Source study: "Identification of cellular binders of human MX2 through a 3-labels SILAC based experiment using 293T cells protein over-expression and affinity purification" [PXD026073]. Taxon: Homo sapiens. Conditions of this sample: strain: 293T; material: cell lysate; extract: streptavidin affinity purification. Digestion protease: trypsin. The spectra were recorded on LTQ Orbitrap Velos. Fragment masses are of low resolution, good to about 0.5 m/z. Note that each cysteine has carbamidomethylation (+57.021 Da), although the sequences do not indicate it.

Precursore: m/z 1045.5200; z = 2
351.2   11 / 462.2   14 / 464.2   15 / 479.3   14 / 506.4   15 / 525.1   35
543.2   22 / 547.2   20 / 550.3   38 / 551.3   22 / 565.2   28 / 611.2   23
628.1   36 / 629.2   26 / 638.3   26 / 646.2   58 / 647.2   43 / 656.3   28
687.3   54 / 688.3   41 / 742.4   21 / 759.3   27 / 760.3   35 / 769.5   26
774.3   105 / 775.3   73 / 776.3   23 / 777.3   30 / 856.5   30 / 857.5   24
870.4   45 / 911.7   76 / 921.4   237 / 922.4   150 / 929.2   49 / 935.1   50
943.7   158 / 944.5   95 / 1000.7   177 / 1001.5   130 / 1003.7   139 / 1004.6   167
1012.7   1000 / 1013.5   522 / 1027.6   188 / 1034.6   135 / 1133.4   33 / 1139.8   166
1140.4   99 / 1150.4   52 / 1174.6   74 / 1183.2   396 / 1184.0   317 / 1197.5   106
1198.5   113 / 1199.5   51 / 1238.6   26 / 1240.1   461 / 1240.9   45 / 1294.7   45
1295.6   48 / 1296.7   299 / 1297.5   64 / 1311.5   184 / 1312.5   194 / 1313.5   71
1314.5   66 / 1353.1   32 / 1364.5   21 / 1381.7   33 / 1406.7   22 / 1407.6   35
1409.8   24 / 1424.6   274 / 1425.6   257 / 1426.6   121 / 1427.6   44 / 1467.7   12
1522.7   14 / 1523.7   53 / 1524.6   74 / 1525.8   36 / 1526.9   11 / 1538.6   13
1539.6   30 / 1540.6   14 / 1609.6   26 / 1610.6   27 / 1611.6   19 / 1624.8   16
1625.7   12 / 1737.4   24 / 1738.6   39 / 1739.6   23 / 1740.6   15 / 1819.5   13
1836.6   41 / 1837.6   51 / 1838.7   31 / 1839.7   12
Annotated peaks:
565.2: b5
777.3: b7
1538.6: b13
1609.6: b14
1295.6: y11-H2O
1409.8: y12-NH3
547.2: b5-H2O
646.2: b6-H2O
760.3: b7-NH3
1150.4: b10-NH3
1296.7: b11-H2O or y11-NH3
1610.6: b14 isotope
Ranked matches:
* SDM[+15.9949]NTVLNYIFSHAQVTK[+6.0201] (confidence 90%)
Mods: oxidation on M3 and a heavy SILAC label on K18; Calculated mass: 2089.0246 Da; Matched intensity: 8%; Bonds covered: 4 of 17; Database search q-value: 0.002; Species: Homo sapiens; Residues whose order the peaks leave open: S1-T5, V6-L7, N8-H13, Q15-K18